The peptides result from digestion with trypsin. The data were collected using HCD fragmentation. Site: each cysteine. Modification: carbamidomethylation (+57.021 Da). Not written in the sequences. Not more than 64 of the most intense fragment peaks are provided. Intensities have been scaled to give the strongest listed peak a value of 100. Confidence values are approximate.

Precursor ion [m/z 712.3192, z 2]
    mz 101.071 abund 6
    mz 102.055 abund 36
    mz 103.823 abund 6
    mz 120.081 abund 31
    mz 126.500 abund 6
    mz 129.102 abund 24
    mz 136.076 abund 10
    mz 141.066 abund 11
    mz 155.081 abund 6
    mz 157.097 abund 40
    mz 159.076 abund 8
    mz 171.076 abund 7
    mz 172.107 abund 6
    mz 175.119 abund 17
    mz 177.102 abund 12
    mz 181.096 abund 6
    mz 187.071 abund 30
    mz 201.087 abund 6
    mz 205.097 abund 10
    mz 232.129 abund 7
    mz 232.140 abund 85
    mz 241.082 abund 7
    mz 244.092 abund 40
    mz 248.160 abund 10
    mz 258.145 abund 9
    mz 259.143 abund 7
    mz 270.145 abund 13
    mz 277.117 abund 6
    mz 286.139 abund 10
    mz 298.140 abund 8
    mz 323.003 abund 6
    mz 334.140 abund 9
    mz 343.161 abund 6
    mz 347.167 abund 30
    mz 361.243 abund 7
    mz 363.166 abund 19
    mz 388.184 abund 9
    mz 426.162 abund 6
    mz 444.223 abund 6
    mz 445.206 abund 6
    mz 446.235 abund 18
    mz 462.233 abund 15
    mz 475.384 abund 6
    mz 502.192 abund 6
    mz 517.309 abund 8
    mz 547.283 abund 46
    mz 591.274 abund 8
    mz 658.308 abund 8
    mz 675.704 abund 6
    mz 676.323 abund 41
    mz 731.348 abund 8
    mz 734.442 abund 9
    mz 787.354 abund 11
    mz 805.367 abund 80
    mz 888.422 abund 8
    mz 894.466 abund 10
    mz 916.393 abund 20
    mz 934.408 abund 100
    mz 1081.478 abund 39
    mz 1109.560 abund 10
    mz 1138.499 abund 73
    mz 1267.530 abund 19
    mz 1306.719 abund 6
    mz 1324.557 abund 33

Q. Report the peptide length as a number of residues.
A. Residue count: 13.

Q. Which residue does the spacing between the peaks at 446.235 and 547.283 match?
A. Observed 101.048, residue mass 101.048, matched to threonine (T).

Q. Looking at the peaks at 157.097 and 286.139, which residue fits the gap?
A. They sit 129.042 apart, and that matches glutamate (E) (residue mass 129.043).

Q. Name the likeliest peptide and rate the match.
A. VGEGFEEETVDGR
Assignment confidence: secure, 99%
Other candidates: none found

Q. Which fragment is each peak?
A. 102.055 (E immonium), 120.081 (F immonium), 129.102 (a2), 157.097 (b2), 159.076 (internal GE-CO), 175.119 (y1), 177.102 (internal GF-CO), 187.071 (internal GE), 205.097 (internal GF), 232.140 (y2), 244.092 (internal GEG), 258.145 (a3), 277.117 (internal FE), 286.139 (b3), 334.140 (internal EGF), 343.161 (b4), 347.167 (y3), 446.235 (y4), 547.283 (y5), 658.308 (y6-H2O), 676.323 (y6), 787.354 (y7-H2O), 805.367 (y7), 916.393 (y8-H2O), 934.408 (y8), 1081.478 (y9), 1138.499 (y10), 1267.530 (y11), 1324.557 (y12)